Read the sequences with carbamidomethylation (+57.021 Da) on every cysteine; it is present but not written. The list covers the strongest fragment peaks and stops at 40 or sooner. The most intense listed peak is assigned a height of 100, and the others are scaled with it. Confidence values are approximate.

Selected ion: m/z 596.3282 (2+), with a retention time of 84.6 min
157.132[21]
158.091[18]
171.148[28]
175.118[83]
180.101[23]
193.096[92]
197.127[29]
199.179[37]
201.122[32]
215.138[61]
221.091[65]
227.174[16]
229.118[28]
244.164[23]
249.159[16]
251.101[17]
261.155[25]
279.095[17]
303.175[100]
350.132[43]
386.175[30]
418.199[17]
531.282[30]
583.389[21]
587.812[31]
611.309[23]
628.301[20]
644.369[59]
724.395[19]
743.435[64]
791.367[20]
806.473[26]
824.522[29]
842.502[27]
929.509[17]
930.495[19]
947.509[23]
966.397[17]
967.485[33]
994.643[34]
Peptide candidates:
1. GYEVVLIDQR [0.90]
Explained intensity: 53%; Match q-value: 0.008; Residues whose order the peaks leave open: G1-Y2
Peaks accounted for:
175.118	y1
303.175	y2
418.199	y3
531.282	y4
644.369	y5
743.435	y6
842.502	y7
221.091	b2
350.132	b3
158.091	y1-NH3
193.096	a2
199.179	internal LI-CO
201.122	internal EV-CO
227.174	internal LI
229.118	internal EV

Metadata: Cleaved with trypsin. Mass spectrometer: Q Exactive.